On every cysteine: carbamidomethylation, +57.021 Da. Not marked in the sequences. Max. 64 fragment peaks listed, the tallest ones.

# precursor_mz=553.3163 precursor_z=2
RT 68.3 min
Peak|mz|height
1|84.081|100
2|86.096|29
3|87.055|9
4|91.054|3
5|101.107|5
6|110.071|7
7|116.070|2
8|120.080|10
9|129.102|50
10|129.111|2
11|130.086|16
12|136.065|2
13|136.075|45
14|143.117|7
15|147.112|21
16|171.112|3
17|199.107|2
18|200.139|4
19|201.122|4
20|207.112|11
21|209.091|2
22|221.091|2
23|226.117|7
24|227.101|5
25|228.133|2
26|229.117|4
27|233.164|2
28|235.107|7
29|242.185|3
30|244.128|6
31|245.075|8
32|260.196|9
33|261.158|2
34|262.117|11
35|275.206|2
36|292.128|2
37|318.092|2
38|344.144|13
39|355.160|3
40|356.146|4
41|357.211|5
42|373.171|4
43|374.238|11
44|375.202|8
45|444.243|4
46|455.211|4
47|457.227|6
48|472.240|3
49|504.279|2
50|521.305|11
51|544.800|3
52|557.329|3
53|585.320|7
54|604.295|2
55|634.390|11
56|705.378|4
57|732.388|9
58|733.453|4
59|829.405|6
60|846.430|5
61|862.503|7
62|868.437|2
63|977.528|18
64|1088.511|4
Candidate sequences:
#1 ESGVVIFNLK 99%
Mods: none; Molecular formula: C51H84N12O15; Calculated monoisotopic mass: 1104.6179 Da; Mass error: +0.1 ppm; Explained intensity: 64%; Backbone bonds with an ion: 6 of 9; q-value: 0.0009; Source protein: COL6A (MEDL_65096, A0A8S3V6X8); Protein's organism: Mytilus edulis
Fragment annotation:
84.081	K-NH3 immonium
86.096	L/I immonium
87.055	N immonium
101.107	K immonium
120.080	F immonium
129.102	y1-H2O
130.086	y1-NH3
147.112	y1
226.117	int SGV-H2O
242.185	y2-H2O
244.128	int SGV
260.196	y2
355.160	b4-H2O
357.211	y3-NH3
373.171	b4
374.238	y3
375.202	int IFN
444.243	a5
472.240	b5
504.279	y4-NH3
521.305	y4
544.800	precursor-NH3(2+)
557.329	a6
585.320	b6
634.390	y5
732.388	b7
733.453	y6
829.405	b8-NH3
846.430	b8

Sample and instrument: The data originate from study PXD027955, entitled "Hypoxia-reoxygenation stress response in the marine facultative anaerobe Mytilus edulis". Sample organism: Mytilus edulis. The peptides come from proteins digested with trypsin. For these measurements the instrument was Q Exactive.